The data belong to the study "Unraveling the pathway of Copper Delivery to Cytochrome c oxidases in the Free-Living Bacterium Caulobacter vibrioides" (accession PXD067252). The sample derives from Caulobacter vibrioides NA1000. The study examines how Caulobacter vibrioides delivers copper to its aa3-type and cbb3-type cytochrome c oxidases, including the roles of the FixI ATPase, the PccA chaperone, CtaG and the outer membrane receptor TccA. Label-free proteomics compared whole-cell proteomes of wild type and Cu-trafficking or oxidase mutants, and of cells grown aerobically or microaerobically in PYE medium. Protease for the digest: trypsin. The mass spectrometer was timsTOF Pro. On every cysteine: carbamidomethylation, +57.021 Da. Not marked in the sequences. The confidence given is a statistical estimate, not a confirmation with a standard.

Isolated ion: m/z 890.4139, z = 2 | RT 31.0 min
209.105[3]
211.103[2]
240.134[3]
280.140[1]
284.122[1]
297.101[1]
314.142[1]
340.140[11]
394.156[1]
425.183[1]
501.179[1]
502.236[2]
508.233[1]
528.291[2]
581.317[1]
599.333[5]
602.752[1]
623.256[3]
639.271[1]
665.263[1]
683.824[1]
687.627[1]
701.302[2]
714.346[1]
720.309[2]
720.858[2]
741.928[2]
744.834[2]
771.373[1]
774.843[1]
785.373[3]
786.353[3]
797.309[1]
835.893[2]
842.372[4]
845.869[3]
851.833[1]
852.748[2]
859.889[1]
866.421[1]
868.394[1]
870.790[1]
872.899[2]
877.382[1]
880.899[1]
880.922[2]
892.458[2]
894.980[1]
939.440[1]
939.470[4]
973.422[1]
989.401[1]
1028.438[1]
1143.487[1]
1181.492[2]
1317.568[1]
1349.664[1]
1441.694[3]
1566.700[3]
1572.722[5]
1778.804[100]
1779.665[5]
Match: AHMPADFAPAGDAPHFK
Match probability: 99%
Formula: C81H114N22O22S
Precursor error: -3.7 ppm
Bonds covered: 9 of 16
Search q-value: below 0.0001
Annotated peaks: 340.140: b3+, 599.333: y5+, 939.470: y9+, 209.105: b2+, 623.256: b6+, 528.291: y4+, 720.858: y14++, 1181.492: b12+, 508.233: b5+, 771.373: y7+, 714.346: y6+